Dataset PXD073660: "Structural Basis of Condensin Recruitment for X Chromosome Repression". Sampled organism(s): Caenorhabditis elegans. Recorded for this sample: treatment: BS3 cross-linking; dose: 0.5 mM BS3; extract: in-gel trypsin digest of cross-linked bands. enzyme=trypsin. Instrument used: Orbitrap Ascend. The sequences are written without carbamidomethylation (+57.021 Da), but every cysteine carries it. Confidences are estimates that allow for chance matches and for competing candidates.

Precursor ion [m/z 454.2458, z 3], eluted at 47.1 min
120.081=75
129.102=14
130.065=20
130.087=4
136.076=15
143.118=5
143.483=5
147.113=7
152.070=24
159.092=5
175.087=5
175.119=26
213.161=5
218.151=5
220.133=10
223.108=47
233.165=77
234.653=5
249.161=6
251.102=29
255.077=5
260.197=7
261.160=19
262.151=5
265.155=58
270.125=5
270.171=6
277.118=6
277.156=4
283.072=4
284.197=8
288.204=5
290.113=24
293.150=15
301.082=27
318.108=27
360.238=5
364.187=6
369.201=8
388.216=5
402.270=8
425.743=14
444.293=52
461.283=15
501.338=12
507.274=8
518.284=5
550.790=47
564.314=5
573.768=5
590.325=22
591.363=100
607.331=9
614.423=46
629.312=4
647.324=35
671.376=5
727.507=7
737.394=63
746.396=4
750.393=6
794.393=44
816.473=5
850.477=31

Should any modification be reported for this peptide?
Nope.

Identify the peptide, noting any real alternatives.
FISYIFETGKR
Match confidence: confident, 99%

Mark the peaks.
imm F 120.081
imm Y 136.076
y1 175.119
a2 233.165
b2 261.160
y3 360.238
internal ISY 364.187
y6++ 369.201
y7++ 425.743
y4 461.283
y8++ 507.274
y9++ 550.790
y5 590.325
y10++ 607.331
y6 737.394
y7 850.477

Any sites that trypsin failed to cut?
1 (after K10).

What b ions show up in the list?
b2.

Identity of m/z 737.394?
It is y6 at m/z 737.394: the last 6 residues (FETGKR), charge 1+.

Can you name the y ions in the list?
y1, y3, y4, y5, y6, y7, y8, y9 and y10.